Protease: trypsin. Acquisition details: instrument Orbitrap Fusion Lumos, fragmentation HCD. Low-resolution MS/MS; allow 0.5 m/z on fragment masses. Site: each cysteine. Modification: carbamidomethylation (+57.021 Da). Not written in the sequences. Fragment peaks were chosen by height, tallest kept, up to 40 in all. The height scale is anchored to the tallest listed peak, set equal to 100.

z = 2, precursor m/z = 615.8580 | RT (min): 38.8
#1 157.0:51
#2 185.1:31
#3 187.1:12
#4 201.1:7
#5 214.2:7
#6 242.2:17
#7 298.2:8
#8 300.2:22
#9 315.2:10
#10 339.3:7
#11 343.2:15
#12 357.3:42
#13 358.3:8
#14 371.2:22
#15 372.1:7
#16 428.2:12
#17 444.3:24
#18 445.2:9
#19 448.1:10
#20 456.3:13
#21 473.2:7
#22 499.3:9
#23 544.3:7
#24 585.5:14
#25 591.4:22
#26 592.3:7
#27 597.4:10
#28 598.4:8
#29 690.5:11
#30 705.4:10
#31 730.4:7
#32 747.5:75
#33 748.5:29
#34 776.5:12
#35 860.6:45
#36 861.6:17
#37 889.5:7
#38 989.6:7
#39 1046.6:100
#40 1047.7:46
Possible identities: {"ALGELGVFSPLK": "high, 99%"}
Molecular formula: C58H95N13O16 | Calculated monoisotopic mass: 1229.7020 Da | Error: -0.4 ppm | Share of listed intensity explained: 79%
Peak annotations: 357.3 y3; 444.3 y4; 591.4 y5; 690.5 y6; 747.5 y7; 860.6 y8; 989.6 y9; 1046.6 y10; 185.1 b2; 242.2 b3; 371.2 b4; 339.3 y3-H2O; 730.4 y7-NH3; 157.0 a2; 214.2 a3; 343.2 a4; 456.3 a5; 358.3 y3 isotope; 372.1 b4 isotope; 445.2 y4 isotope; 592.3 y5 isotope; 748.5 y7 isotope; 861.6 y8 isotope; 1047.7 y10 isotope